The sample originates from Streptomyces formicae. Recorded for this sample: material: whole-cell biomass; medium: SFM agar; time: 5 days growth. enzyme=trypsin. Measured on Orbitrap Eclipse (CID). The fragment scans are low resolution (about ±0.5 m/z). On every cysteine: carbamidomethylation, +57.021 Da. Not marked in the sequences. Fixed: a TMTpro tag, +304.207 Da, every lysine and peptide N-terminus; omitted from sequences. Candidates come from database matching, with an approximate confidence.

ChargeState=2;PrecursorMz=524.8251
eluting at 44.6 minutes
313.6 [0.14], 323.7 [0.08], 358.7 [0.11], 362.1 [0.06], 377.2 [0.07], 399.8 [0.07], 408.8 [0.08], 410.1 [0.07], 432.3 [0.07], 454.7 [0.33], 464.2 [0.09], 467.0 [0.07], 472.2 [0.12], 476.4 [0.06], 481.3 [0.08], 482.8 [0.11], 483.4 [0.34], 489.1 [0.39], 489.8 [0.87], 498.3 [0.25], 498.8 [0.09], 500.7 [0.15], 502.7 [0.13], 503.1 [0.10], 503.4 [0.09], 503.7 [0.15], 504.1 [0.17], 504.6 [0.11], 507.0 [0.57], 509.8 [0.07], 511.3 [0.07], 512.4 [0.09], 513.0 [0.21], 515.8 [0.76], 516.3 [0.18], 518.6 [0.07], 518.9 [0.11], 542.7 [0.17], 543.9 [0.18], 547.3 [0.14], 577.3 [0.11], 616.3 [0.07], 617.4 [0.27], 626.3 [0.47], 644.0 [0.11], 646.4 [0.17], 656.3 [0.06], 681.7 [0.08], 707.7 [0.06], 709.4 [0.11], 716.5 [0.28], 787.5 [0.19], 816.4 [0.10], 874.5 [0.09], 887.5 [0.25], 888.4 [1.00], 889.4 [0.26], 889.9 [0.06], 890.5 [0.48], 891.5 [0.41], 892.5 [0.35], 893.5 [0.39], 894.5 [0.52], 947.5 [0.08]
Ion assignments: {"515.8": "precursor-H2O++", "716.5": "b5", "617.4": "b4", "787.5": "b6", "504.1": "b3", "874.5": "b7", "432.3": "y4", "616.3": "y6", "476.4": "a3", "362.1": "b1"}
Suggested sequence: GAAIVASR
Assignment confidence: 90%
Competing matches: none
Precursor mass error: -0.5 ppm
Intensity explained: 15%
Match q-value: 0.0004
Taxon: Streptomyces formicae
Neutral mass: 1047.636 Da
Stretches of unproven order: none